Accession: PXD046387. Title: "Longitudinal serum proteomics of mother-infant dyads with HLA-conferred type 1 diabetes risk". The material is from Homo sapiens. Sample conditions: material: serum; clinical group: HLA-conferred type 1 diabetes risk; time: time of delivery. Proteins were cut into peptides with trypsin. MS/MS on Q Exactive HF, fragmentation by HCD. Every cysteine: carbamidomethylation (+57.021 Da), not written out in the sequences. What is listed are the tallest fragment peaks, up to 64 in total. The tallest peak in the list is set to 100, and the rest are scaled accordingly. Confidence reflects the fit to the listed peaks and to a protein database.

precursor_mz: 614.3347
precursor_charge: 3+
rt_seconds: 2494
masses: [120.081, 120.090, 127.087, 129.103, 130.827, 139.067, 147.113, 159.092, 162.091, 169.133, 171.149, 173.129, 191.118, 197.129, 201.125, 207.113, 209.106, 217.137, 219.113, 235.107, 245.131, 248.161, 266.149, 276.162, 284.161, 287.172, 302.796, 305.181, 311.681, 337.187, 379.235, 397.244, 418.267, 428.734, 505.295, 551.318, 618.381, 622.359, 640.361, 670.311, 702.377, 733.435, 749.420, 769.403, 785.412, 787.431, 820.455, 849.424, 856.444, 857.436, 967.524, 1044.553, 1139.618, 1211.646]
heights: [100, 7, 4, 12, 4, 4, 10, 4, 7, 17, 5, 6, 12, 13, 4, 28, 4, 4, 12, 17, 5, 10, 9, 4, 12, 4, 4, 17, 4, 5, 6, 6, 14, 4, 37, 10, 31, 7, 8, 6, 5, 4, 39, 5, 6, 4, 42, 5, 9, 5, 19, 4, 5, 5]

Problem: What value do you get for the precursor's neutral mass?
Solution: From (m/z − 1.00728) × 3 we get 1839.982 Da.

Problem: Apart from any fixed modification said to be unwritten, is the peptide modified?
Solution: Negative.

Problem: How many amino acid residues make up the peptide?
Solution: It contains 18 residues.

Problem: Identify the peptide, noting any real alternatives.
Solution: FSPVSIATAFAMLSLGTK
Estimated probability: 0.99
Also possible: none

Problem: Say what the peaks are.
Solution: y1 at 147.113, y2 at 248.161, y3 at 305.181, y4 at 418.267, y5 at 505.295, y6 at 618.381, y7 at 749.420, y8 at 820.455, y9 at 967.524, y11 at 1139.618, b2 at 235.107, b7 at 702.377, y1-H2O at 129.103, y3-H2O at 287.172, y4-NH3++ at 201.125, b8-H2O at 785.412, b9-H2O at 856.444, a2 at 207.113, int. PV-CO at 169.133, int. AF-CO at 191.118, int. PV at 197.129, int. ML-CO at 217.137, int. AF at 219.113, int. ML at 245.131, int. SPV-H2O at 266.149, int. SPV at 284.161, int. PVSI at 397.244, imm. F at 120.081